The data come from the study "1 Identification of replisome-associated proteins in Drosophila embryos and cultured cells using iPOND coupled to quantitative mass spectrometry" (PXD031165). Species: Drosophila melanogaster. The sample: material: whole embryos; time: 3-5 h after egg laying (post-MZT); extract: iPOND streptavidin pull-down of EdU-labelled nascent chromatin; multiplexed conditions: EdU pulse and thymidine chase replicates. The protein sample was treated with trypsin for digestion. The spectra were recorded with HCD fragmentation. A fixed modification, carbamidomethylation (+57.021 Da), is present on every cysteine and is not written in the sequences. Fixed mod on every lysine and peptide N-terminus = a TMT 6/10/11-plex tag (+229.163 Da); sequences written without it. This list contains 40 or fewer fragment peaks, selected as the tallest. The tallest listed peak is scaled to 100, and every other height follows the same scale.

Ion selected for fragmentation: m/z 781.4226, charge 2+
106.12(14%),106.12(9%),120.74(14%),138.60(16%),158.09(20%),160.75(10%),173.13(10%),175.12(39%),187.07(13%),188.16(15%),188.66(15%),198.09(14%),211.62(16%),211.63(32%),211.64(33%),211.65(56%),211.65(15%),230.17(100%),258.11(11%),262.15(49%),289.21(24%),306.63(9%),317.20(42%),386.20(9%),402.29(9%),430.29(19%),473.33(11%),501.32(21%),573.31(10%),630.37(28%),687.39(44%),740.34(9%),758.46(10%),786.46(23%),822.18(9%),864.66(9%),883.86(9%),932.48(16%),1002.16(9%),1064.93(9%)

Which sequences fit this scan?
SLAEGVQSLGESR
Match confidence: firm, 99%

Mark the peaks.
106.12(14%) unknown,106.12(9%) unknown,120.74(14%) unknown,138.60(16%) unknown,158.09(20%) y1-NH3,160.75(10%) unknown,173.13(10%) unknown,175.12(39%) y1,187.07(13%) EG internal,188.16(15%) unknown,188.66(15%) unknown,198.09(14%) unknown,211.62(16%) unknown,211.63(32%) unknown,211.64(33%) unknown,211.65(56%) unknown,211.65(15%) unknown,230.17(100%) whole tag,258.11(11%) AEG internal,262.15(49%) y2,289.21(24%) a1,306.63(9%) unknown,317.20(42%) b1,386.20(9%) QSLG internal,402.29(9%) a2,430.29(19%) b2,473.33(11%) a3,501.32(21%) b3,573.31(10%) unknown,630.37(28%) b4,687.39(44%) b5,740.34(9%) unknown,758.46(10%) a6,786.46(23%) b6,822.18(9%) unknown,864.66(9%) unknown,883.86(9%) unknown,932.48(16%) y9,1002.16(9%) unknown,1064.93(9%) unknown